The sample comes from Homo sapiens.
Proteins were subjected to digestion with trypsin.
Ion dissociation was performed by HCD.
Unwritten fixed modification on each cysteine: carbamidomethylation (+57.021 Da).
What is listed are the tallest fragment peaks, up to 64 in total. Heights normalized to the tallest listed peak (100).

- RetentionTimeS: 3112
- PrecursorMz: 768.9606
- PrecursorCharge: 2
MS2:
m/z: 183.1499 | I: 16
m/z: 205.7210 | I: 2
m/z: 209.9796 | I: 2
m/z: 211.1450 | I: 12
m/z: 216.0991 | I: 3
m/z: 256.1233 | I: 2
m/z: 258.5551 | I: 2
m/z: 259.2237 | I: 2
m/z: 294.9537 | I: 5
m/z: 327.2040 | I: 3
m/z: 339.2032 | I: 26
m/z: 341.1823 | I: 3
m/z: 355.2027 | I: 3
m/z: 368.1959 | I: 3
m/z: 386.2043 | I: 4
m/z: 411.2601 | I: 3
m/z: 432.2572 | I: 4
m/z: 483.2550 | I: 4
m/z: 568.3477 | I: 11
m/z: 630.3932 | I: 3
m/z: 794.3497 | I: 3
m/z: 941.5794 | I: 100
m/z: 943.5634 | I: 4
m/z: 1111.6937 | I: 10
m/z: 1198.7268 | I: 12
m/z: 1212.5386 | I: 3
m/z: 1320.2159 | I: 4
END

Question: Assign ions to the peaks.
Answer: [(432.2572, "y4"), (630.3932, "y6"), (941.5794, "y9"), (1111.6937, "y11"), (1198.7268, "y12"), (211.1450, "b2"), (339.2032, "b3"), (483.2550, "b5"), (183.1499, "a2"), (216.0991, "internal-QS"), (386.2043, "internal-LQSG"), (411.2601, "internal-PTLV")]

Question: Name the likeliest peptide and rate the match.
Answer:
1. PLQSGIPTLVVGSLR | 0.99

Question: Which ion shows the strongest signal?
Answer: m/z 941.5794 is identified as y9, representing the last 9 residues (PTLVVGSLR), charge 1+.

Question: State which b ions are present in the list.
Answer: b2, b3 and b5.

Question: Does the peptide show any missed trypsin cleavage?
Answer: No site was missed.

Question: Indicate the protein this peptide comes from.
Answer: E3 ubiquitin-protein ligase SH3RF2 (SH3RF2, Q8TEC5), residues 525 to 539.